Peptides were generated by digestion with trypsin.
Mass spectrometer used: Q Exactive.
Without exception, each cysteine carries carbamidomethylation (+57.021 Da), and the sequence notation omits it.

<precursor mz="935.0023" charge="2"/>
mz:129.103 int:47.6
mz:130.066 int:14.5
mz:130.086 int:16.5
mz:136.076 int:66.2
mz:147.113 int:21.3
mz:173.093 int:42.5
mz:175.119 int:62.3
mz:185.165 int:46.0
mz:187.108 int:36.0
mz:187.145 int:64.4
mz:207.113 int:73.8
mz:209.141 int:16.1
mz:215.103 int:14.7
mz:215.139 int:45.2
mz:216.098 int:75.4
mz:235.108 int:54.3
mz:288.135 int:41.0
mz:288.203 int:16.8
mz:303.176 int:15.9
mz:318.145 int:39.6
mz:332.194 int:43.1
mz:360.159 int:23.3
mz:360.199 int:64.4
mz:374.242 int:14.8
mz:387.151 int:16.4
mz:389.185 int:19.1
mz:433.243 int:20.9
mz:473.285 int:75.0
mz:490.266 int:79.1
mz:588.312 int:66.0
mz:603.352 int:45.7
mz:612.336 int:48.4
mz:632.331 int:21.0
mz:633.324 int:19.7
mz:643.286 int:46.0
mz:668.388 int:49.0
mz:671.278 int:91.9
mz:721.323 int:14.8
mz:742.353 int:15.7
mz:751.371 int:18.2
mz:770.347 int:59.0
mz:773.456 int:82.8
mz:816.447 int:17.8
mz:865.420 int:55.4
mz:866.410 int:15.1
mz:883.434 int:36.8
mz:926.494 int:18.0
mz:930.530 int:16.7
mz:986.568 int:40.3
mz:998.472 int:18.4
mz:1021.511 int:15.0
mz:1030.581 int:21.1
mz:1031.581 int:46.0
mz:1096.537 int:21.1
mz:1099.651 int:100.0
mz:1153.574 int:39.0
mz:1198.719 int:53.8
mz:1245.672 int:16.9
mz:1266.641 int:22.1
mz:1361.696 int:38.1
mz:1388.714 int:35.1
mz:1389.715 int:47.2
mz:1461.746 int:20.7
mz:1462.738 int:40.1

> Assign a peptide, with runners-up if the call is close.
DVDGFHVLNVGLLGTGQK (probable, 90%)

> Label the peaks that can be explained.
129.103 y1-H2O
130.086 y1-NH3
147.113 y1
187.108 a2
215.103 b2
216.098 internal GTG
332.194 y3
387.151 b4
433.243 y4
490.266 y5
603.352 y6
643.286 a6
668.388 y13++
671.278 b6
742.353 a7
770.347 b7
773.456 y8
865.420 b8-H2O
883.434 b8
926.494 parent-NH3++
986.568 y10
1096.537 b10
1099.651 y11
1153.574 b11
1198.719 y12
1266.641 b12
Probable second peptide in the scan: SFTATDDVTLAIEEGAVK/2 at m/z 933.97, with b2 235.108, y4 374.242, y6 632.331, y8 816.447, y10 1030.581